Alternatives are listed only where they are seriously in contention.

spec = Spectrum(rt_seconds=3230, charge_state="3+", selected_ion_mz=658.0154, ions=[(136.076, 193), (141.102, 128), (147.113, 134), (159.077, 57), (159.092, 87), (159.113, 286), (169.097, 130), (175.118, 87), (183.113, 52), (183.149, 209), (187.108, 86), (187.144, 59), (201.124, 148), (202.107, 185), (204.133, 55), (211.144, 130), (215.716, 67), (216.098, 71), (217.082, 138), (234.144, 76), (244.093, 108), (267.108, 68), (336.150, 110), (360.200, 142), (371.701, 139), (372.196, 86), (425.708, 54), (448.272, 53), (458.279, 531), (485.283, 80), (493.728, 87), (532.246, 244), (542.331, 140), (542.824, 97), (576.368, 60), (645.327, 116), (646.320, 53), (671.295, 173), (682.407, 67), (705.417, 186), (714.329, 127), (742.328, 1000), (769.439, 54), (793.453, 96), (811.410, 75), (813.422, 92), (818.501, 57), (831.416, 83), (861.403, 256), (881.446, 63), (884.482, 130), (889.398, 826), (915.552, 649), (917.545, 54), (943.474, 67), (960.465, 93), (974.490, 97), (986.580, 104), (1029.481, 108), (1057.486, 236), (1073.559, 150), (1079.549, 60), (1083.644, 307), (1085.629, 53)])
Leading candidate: C(cam)RVN(-nh3)SAAFPAPIEKTISK (70%) or something else (30%)
Fragment matches: 742.33 b7, 889.40 b8, 915.55 y8, 458.28 y8++, 1083.64 y10, 861.40 a8, 1057.49 b10, 183.15 int(PI-CO), 705.42 y6, 671.30 b6, 201.12 int(IS), 542.33 y10++, 147.11 y1, 169.10 int(PA), 211.14 int(PI), 141.10 int(PA-CO), 336.15 b6++, 986.58 y9, 813.42 b15++, 493.73 b9++, 485.28 y9-NH3++, 234.14 y2, 576.37 y5, 818.50 y7, 159.08 int(SA), 448.27 y4, 183.11 int(IS-H2O)

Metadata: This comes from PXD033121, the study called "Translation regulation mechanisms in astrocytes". This sample is of Mus musculus origin. The protease here was trypsin. Mass spectrometer: Q Exactive HF. Fragmentation method: HCD.